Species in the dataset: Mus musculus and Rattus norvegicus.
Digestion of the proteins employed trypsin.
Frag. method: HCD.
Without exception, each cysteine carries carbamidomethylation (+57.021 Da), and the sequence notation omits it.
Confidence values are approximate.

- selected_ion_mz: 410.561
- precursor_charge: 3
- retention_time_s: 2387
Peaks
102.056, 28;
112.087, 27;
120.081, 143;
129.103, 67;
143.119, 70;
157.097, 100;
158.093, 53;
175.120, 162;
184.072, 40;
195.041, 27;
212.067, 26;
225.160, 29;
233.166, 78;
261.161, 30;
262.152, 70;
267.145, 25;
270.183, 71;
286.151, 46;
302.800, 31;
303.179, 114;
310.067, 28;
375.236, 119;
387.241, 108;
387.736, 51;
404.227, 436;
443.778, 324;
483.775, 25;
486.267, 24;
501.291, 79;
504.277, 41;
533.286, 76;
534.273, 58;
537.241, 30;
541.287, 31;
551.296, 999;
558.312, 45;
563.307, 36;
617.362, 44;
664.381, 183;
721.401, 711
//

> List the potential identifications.
NNDIRLELSR, confident

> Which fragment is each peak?
y7++	443.778
y1	175.120
y3	375.236
y6++	387.241
y8++	501.291
y2	262.152
y1-NH3	158.093
y9++	558.312
y5	617.362
y4	504.277
Imm-E	102.056
Imm-R-NH3	112.087
b2-NH3	212.067
y4-H2O	486.267

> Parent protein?
Neurexin-3 (Nrxn3, Q6P9K9, Mus musculus), residues 412 to 421 (not unique: other genes encoding it, 3).